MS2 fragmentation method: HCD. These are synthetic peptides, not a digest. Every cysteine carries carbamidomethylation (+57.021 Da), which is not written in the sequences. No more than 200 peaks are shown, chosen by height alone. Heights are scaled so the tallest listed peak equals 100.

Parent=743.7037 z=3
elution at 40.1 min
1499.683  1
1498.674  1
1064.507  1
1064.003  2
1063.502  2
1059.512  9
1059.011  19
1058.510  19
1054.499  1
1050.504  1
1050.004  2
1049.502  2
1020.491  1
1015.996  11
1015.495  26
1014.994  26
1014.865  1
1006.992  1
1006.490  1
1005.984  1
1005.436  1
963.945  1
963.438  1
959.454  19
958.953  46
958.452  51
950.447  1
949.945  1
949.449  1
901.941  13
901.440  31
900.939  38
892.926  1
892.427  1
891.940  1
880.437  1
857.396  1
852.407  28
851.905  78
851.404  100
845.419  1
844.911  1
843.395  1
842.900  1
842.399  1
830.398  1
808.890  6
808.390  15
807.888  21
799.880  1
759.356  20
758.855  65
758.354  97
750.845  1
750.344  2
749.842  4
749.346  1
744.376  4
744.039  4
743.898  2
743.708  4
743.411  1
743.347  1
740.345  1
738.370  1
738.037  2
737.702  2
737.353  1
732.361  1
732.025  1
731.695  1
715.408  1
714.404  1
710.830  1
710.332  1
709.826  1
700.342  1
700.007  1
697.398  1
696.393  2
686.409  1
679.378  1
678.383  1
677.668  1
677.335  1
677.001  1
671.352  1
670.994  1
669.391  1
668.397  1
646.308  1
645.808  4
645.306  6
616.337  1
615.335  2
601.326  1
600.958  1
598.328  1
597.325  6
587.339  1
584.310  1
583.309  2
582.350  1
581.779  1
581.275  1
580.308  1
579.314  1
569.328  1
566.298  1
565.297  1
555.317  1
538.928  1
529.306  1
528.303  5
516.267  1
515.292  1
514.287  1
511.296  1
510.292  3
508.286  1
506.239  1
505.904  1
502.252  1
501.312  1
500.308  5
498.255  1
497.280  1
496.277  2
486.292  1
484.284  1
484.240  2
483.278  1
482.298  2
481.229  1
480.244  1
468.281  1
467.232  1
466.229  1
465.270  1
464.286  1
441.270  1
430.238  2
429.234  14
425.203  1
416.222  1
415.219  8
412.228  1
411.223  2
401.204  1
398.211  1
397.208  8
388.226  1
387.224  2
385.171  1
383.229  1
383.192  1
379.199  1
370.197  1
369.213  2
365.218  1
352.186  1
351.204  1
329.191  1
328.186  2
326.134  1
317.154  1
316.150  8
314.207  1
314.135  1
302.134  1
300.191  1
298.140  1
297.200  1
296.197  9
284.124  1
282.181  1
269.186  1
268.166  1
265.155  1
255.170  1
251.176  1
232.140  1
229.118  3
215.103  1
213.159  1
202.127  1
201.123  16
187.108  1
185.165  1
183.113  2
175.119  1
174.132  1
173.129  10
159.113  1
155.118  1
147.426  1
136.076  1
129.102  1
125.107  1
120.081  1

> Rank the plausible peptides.
LSLDVSVPEQRCSSYYLGR
Estimated probability: 99%

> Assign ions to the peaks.
imm Y at 136.076, int. VS-CO at 159.113, a2 at 173.129, a2 M+1 at 174.132, y1 at 175.119, b2-H2O at 183.113, int. VS at 187.108, b2 at 201.123, b2 M+1 at 202.127, int. DV at 215.103, int. LD at 229.118, y2 at 232.140, int. DVS-H2O at 284.124, b3-H2O at 296.197, b3-H2O M+1 at 297.200, int. SLD-H2O at 298.140, int. DVS at 302.134, b3 at 314.207, int. SLD at 316.150, int. SLD M+1 at 317.154, int. LDV at 328.186, int. LDV M+1 at 329.191, int. VSVP at 383.229, int. DVSV at 401.204, b4-H2O at 411.223, b4-H2O M+1 at 412.228, int. SLDV at 415.219, int. SLDV M+1 at 416.222, b4 at 429.234, b4 M+1 at 430.238, a5 at 500.308, a5 M+1 at 501.312, y4 at 508.286, b5-H2O at 510.292, b5-H2O M+1 at 511.296, b5 at 528.303, b5 M+1 at 529.306, y9^2 at 581.275, y9^2 M+1 at 581.779, a6 at 587.339, b6-H2O at 597.325, b6-H2O M+1 at 598.328, b6 at 615.335, b6 M+1 at 616.337, y10^2 at 645.306, y10^2 M+1 at 645.808, y10^2 M+2 at 646.308, y5 at 671.352, y17^3 at 677.001, y17^3 M+1 at 677.335, y17^3 M+2 at 677.668, a7 at 686.409, b7-H2O at 696.393, b7-H2O M+1 at 697.398, y11^2 at 709.826, y11^2 M+1 at 710.332, y11^2 M+2 at 710.830, b7 at 714.404, b7 M+1 at 715.408, precursor-H2O^3 at 737.702, precursor-H2O^3 M+1 at 738.037, precursor-H2O^3 M+2 at 738.370, precursor^3 at 743.708, precursor^3 M+1 at 744.039, precursor^3 M+2 at 744.376, y12-H2O^2 at 749.346, y12-NH3^2 at 749.842, y12-NH3^2 M+1 at 750.344, y12-NH3^2 M+2 at 750.845, y12^2 at 758.354, y12^2 M+1 at 758.855, y12^2 M+2 at 759.356, y13^2 at 807.888, y13^2 M+1 at 808.390, y13^2 M+2 at 808.890, y14-H2O^2 at 842.399, y14-H2O^2 M+1 at 842.900, y14-H2O^2 M+2 at 843.395, y7 at 845.419, y14^2 at 851.404, y14^2 M+1 at 851.905, y14^2 M+2 at 852.407, y15-H2O^2 at 891.940, y15-NH3^2 at 892.427, y15-NH3^2 M+1 at 892.926, y15^2 at 900.939, y15^2 M+1 at 901.440, y15^2 M+2 at 901.941, y16-H2O^2 at 949.449, y16-H2O^2 M+1 at 949.945, y16-H2O^2 M+2 at 950.447, y16^2 at 958.452, y16^2 M+1 at 958.953, y16^2 M+2 at 959.454, y17-H2O^2 at 1005.984, y17-H2O^2 M+1 at 1006.490, y17-H2O^2 M+2 at 1006.992, y17^2 at 1014.994, y17^2 M+1 at 1015.495, y17^2 M+2 at 1015.996, y18-H2O^2 at 1049.502, y18-H2O^2 M+1 at 1050.004, y18-H2O^2 M+2 at 1050.504, y18^2 at 1058.510, y18^2 M+1 at 1059.011, y18^2 M+2 at 1059.512, y12-NH3 at 1498.674, y12-NH3 M+1 at 1499.683